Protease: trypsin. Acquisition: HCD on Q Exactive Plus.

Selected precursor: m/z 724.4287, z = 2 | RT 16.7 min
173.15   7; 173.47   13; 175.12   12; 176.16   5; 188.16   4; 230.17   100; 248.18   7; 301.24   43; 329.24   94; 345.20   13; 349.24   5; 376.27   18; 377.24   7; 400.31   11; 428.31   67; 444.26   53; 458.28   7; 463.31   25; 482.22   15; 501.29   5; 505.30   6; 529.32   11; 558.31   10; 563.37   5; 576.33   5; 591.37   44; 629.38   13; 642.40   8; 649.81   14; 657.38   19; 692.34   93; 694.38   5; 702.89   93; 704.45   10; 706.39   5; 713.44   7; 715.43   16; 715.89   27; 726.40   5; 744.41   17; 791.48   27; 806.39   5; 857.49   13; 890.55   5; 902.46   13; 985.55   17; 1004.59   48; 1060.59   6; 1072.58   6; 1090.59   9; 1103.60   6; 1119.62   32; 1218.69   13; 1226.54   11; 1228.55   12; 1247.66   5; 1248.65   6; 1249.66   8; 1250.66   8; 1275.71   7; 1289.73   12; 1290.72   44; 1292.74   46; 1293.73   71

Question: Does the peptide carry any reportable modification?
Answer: The answer is yes: a TMT 6/10/11-plex tag on the N-terminus and a TMT 6/10/11-plex tag on K10.

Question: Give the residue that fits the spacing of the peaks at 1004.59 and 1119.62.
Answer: The gap is 115.03, which matches aspartate (D), residue mass 115.03.

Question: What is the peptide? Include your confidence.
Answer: (+229.16)-VDGGVSLQSK(+229.16)
Reliability: almost certain, 99%

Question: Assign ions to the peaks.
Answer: 376.27: y1 | 463.31: y2 | 591.37: y3 | 704.45: y4 | 791.48: y5 | 890.55: y6 | 1004.59: y8 | 1119.62: y9 | 329.24: b1 | 444.26: b2 | 501.29: b3 | 558.31: b4 | 657.38: b5 | 744.41: b6 | 857.49: b7 | 985.55: b8 | 1072.58: b9 | 726.40: b6-H2O | 301.24: a1 | 629.38: a5 | 715.43: parent-H2O²⁺ | 230.17: tag ion

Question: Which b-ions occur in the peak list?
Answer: b1, b2, b3, b4, b5, b6, b7, b8 and b9.